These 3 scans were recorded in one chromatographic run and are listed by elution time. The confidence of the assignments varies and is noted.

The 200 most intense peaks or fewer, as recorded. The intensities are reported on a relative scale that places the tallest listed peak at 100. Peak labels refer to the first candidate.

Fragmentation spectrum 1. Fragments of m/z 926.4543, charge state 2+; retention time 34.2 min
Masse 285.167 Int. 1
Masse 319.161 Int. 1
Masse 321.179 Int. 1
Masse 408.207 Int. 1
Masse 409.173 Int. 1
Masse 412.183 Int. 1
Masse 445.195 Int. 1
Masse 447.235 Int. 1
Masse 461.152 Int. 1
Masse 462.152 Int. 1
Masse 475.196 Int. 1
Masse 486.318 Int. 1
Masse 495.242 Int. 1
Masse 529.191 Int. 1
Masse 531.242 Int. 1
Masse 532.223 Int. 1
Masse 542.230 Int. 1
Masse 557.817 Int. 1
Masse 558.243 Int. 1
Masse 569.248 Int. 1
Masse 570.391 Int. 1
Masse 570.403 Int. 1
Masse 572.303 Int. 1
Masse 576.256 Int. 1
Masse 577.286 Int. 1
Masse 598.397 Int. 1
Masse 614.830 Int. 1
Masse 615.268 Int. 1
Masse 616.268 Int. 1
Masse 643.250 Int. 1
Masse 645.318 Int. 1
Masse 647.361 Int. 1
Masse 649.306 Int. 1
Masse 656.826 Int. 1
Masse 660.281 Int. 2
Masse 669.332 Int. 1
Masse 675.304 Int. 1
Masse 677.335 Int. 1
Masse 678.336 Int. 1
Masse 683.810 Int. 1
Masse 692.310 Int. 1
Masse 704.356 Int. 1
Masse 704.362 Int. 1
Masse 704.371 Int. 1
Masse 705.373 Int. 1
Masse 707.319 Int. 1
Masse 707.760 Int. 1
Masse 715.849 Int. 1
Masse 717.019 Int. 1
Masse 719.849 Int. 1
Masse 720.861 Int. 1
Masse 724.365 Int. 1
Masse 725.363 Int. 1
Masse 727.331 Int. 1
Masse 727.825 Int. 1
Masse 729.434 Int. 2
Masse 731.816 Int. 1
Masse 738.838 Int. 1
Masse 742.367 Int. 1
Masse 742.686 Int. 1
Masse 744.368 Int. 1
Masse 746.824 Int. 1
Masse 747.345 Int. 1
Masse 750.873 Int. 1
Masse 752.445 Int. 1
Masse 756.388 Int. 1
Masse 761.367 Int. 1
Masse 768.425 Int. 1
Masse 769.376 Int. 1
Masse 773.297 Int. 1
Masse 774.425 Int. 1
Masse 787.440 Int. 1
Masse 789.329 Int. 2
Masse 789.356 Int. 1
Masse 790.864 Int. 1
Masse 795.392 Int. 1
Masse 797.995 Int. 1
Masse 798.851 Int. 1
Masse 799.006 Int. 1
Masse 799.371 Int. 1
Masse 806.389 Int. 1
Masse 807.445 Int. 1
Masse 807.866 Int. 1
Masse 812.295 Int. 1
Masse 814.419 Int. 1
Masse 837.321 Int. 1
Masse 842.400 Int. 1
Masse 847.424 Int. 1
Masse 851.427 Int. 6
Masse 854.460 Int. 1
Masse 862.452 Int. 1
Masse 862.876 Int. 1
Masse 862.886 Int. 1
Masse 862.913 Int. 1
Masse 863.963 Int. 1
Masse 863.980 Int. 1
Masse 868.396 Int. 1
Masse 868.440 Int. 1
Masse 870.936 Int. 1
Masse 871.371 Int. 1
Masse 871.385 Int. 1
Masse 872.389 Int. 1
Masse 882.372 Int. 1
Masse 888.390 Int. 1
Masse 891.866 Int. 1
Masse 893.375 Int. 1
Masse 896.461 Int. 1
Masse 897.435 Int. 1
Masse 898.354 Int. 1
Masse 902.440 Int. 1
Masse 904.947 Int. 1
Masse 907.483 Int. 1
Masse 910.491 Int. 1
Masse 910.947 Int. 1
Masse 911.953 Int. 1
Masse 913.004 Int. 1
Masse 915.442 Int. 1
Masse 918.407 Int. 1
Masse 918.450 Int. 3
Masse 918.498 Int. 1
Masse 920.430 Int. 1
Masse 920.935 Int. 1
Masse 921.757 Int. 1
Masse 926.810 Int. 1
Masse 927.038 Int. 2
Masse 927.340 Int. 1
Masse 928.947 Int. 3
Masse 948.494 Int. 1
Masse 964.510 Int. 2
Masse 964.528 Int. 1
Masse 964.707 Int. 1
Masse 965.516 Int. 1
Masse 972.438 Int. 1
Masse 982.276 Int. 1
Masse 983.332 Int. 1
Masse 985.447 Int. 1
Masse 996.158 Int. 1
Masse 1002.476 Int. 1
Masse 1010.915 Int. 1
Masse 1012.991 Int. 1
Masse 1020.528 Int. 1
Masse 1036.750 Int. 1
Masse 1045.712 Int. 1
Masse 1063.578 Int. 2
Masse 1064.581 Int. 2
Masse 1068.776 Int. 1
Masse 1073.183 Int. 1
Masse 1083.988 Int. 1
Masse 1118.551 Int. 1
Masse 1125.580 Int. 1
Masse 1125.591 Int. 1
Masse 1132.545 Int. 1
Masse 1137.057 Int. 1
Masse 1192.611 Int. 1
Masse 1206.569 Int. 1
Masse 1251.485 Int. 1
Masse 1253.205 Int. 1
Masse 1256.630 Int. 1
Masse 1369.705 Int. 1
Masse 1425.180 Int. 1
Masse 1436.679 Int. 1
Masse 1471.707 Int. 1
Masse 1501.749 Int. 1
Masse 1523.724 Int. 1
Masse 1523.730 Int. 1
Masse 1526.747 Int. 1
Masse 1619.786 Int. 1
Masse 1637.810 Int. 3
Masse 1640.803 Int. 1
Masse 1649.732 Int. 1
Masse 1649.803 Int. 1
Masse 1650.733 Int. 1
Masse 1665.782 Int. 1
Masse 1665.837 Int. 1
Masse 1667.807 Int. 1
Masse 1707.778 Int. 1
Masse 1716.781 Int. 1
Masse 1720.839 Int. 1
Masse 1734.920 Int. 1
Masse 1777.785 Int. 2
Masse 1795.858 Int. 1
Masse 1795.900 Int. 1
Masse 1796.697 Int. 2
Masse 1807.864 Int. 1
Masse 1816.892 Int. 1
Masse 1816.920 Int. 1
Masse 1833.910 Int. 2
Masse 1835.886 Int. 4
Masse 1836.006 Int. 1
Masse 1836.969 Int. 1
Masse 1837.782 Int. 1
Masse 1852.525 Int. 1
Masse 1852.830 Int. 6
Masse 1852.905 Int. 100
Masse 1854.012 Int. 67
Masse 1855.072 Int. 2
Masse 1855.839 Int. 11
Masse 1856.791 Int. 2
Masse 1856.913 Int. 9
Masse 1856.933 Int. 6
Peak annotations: 319.161 = y3; 704.356 = y6; 851.427 = y7; 964.510 = y8; 1063.578 = y9; 1436.679 = y12; 1523.724 = y13; 531.242 = b5; 660.281 = b6; 789.329 = b7; 888.390 = b8; 1619.786 = y14-NH3; 871.371 = b8-NH3; 965.516 = y8 13C; 1064.581 = y9 13C
Top candidate: TNISDEEVIFKEQN(deam)GK
Chance of being right: 0.40
Other possibilities: TNISDEEVIFKEQ(deam)NGK - 0.15
Neutral mass: 1850.894 Da

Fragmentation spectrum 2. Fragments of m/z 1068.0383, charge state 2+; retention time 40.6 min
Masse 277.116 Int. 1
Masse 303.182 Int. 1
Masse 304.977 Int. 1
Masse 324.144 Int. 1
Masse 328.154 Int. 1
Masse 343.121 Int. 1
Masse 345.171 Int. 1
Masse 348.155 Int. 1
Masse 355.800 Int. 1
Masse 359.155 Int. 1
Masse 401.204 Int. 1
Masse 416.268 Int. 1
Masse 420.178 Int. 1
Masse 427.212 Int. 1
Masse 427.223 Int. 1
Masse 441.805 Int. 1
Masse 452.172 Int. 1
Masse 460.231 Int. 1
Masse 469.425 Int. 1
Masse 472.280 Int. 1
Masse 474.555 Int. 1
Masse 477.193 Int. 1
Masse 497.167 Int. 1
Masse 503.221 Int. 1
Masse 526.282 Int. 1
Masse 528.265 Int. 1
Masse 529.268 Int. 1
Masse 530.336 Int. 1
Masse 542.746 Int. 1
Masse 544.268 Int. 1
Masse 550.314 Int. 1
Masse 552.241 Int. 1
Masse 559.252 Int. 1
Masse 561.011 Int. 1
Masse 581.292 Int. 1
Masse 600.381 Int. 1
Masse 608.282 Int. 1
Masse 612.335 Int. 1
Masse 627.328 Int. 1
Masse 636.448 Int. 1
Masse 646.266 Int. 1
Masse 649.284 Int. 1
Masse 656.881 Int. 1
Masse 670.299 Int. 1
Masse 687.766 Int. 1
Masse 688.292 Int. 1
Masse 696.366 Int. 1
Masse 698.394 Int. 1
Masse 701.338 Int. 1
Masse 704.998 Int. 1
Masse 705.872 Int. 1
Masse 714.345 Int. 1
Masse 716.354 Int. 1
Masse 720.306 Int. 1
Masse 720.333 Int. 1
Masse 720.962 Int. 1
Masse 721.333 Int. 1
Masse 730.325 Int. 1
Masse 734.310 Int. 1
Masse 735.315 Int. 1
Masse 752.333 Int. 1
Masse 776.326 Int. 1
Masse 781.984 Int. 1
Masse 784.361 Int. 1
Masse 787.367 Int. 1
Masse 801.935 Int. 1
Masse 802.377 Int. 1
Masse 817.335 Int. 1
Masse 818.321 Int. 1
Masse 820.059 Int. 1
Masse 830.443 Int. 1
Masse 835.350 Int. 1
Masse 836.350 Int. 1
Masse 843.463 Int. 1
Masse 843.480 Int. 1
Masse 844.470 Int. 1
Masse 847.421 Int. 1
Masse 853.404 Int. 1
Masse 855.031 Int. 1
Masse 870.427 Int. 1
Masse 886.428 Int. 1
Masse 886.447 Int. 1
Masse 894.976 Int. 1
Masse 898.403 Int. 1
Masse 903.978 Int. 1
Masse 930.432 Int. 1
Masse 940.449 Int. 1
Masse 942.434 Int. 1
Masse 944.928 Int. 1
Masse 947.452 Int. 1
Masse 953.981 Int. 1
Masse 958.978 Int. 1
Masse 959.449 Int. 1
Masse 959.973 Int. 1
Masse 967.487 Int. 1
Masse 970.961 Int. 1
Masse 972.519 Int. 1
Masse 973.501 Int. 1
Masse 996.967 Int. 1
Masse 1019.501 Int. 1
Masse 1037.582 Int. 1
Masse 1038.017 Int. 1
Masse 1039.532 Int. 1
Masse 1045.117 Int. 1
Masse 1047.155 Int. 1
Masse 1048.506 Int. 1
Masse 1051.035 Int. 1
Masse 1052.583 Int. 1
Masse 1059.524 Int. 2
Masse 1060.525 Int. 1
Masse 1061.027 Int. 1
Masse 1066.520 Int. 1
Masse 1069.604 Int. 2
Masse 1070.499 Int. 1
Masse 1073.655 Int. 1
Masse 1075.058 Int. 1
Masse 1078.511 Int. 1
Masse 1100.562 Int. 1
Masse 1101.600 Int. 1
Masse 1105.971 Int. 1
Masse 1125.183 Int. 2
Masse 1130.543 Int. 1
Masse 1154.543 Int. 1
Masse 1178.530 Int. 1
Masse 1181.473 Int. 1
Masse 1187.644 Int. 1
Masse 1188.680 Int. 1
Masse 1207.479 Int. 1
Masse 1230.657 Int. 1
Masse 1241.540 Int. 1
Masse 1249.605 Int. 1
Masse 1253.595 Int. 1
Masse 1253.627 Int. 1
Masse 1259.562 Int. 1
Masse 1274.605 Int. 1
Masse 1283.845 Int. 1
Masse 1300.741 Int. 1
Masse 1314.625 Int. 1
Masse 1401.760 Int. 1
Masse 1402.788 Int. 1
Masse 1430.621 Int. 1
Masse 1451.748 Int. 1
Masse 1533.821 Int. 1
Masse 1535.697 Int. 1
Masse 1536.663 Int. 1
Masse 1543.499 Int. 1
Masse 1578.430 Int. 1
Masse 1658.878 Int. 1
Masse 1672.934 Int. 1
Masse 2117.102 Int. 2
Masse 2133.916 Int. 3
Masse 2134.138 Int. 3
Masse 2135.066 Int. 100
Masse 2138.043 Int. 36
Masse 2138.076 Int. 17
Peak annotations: 303.182 = y3; 416.268 = y4; 600.381 = y6; 843.463 = y8; 972.519 = y9; 1187.644 = y11; 1300.741 = y12; 1401.760 = y13; 1658.878 = y16; 958.978 = y18++; 348.155 = b3; 477.193 = b4; 734.310 = b7; 835.350 = b8; 1535.697 = b14; 817.335 = b8-H2O; 930.432 = b9-H2O; 1274.605 = b12-H2O; 1059.524 = p-NH3++; 2135.066 = p; 735.315 = b7 13C; 844.470 = y8 13C
Top candidate: AFEEGAETLSKEQ(deam)NAILAGR
Chance of being right: 0.30
Other possibilities: AFEEGAETLSKEQN(deam)AILAGR - 0.20
Neutral mass: 2134.062 Da

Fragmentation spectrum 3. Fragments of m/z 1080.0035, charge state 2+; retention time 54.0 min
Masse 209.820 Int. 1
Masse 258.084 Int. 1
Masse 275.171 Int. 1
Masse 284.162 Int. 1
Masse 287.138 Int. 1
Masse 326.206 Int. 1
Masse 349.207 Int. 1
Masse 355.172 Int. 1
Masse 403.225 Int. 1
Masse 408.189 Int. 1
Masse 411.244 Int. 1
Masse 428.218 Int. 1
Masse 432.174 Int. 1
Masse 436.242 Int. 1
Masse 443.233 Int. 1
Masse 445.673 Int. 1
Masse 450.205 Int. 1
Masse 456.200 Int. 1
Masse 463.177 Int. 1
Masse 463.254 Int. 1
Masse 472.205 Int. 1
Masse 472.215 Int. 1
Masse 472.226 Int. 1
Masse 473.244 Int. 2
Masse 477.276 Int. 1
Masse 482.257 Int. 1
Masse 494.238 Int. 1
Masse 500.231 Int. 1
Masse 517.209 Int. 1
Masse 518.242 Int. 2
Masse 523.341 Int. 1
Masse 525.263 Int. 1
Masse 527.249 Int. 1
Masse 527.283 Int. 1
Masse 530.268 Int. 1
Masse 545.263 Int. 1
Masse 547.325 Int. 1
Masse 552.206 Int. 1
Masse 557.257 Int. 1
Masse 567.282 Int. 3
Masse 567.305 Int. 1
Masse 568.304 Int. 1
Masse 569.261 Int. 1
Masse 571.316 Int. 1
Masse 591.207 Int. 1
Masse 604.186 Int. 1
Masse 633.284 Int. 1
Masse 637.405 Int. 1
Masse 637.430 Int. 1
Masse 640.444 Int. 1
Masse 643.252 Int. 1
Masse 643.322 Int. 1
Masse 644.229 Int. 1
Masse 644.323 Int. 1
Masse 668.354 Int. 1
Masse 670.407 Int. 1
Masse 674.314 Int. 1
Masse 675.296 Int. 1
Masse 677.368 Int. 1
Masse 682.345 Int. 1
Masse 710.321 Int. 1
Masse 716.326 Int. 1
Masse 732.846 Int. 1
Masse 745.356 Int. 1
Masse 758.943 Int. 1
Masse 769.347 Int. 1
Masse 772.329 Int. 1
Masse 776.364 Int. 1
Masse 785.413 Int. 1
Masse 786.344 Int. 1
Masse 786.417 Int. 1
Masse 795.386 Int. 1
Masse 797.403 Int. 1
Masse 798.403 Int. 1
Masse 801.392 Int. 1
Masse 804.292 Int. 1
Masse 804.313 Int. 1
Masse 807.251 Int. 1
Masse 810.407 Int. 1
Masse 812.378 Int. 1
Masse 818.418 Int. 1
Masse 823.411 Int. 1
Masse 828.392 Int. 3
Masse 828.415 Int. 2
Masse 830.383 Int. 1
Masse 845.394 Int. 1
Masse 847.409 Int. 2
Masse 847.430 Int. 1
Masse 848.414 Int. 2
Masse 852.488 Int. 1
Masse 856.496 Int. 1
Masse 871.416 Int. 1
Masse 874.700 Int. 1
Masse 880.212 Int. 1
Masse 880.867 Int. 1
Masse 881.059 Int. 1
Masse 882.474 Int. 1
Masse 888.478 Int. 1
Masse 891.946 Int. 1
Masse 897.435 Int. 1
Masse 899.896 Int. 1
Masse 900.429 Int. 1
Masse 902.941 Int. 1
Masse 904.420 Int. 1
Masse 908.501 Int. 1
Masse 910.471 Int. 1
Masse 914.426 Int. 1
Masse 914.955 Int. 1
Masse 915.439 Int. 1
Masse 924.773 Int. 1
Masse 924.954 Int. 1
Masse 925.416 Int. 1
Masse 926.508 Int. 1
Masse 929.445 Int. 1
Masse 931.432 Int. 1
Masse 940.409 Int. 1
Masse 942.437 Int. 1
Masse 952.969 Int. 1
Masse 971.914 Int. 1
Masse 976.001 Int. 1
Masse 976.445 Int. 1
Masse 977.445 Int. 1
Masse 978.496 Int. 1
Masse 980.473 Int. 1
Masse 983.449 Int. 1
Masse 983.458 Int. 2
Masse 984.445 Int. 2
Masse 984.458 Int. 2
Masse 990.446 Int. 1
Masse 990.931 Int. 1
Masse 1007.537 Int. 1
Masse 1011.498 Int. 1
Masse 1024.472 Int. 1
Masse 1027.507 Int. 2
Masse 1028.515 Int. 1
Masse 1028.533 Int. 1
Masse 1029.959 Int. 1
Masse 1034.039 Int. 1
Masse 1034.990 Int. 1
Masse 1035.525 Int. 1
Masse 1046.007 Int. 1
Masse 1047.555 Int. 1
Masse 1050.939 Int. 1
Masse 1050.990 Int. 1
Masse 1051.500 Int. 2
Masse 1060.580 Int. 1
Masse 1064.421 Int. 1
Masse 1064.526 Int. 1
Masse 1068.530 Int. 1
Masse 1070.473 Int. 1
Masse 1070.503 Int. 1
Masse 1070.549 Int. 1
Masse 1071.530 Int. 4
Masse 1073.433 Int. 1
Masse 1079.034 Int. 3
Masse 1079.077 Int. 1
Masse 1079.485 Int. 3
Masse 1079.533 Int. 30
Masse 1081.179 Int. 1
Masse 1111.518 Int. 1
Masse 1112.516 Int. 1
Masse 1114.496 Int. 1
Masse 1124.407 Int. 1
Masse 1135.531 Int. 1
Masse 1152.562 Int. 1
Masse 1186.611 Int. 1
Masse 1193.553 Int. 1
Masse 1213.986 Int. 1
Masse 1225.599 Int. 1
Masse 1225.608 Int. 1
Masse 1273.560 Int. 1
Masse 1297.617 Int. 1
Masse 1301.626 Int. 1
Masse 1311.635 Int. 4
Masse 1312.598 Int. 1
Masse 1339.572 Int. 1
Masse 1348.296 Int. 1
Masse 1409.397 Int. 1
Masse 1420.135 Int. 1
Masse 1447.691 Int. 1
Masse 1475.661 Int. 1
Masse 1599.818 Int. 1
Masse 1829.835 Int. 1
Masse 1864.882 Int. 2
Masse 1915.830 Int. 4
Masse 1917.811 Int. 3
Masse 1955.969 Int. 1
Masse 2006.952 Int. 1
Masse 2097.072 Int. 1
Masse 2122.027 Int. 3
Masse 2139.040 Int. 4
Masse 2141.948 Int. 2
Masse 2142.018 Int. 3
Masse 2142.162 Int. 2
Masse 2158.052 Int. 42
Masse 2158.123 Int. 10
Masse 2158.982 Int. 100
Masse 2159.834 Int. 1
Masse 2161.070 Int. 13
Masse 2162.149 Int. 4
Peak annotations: 349.207 = y3; 567.282 = y5; 795.386 = y7; 983.458 = y9; 1111.518 = y10; 1311.635 = y12; 1955.969 = y18; 403.225 = b4; 518.242 = b5; 633.284 = b6; 847.409 = b8; 812.378 = y15-NH3++; 284.162 = b3-H2O; 500.231 = b5-H2O; 716.326 = b7-H2O; 830.383 = b8-NH3; 1475.661 = b14-NH3; 1070.503 = p-H2O++; 848.414 = b8 13C; 984.458 = y9 13C; 1112.516 = y10 13C
Top candidate: TTVTDN(deam)TLSLQGMEVSMTTK as its M+1 isotope
Chance of being right: 0.45
Other possibilities: -
Neutral mass: 2157.992 Da (M+1 peak)

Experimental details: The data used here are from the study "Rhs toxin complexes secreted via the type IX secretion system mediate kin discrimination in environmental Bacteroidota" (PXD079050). The material is from Chryseobacterium nematophagum. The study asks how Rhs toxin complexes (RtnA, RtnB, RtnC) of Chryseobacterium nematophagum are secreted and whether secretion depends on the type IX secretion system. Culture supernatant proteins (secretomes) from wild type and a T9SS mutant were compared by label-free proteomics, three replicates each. The protein sample was treated with trypsin for digestion. Instrument: timsTOF HT.